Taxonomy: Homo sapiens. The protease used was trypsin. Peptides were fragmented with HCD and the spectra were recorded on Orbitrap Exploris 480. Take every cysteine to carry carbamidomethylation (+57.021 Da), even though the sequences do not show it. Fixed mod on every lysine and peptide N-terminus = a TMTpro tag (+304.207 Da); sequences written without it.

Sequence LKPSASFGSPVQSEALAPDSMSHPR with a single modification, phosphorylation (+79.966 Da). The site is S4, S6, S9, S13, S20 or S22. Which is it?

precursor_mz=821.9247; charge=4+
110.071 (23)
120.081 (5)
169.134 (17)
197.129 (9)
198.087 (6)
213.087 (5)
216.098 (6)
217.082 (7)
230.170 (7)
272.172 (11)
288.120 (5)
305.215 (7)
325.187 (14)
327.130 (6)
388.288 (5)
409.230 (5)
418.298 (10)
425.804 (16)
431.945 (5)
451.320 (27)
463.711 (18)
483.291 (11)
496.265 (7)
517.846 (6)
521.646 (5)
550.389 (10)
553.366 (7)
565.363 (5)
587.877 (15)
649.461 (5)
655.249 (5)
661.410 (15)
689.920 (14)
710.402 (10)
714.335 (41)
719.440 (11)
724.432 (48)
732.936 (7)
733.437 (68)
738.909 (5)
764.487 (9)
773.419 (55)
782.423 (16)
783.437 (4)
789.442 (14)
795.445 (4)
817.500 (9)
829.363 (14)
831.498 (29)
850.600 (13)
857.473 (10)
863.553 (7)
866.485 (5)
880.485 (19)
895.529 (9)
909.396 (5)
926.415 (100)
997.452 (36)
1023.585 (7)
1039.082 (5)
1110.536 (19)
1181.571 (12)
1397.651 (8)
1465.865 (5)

The modification is on S6: LKPSAS(+79.97)FGSPVQSEALAPDSMSHPR. On the basis of b4²⁺ at 517.846 and b5²⁺ at 553.366, the site that fits is S6, not S4. Ion evidence (b7²⁺ at 710.402 and b8²⁺ at 738.909) fits S6, not S9. Judged by b7²⁺ at 710.402, b9²⁺ at 782.423 and b11²⁺ at 880.485, the fit is to S6 and not to S13.

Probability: 95%
Assignments:
110.071	immonium H
120.081	immonium F
169.134	internal PV-CO
197.129	internal PV
198.087	internal QS-H2O
213.087	internal PD
216.098	internal QS
217.082	internal SE
272.172	y2
288.120	internal SEA
305.215	cleaved tag
325.187	internal PVQ
409.230	y3
418.298	b1
425.804	b2²⁺
463.711	y8²⁺
496.265	y4
517.846	b4²⁺
553.366	b5²⁺
587.877	b6-H3PO4²⁺
655.249	internal PDSMSH
661.410	b7-H3PO4²⁺
689.920	b8-H3PO4²⁺
710.402	b7²⁺
714.335	y6
733.437	b9-H3PO4²⁺
738.909	b8²⁺
773.419	b9-H2O²⁺
782.423	b9²⁺
829.363	y7
831.498	b11-H3PO4²⁺
850.600	b2
880.485	b11²⁺
895.529	b12-H3PO4²⁺
909.396	y8-NH3
926.415	y8
997.452	y9
1039.082	b15-H3PO4²⁺
1110.536	y10
1181.571	y11
1397.651	y13
1465.865	b9-H3PO4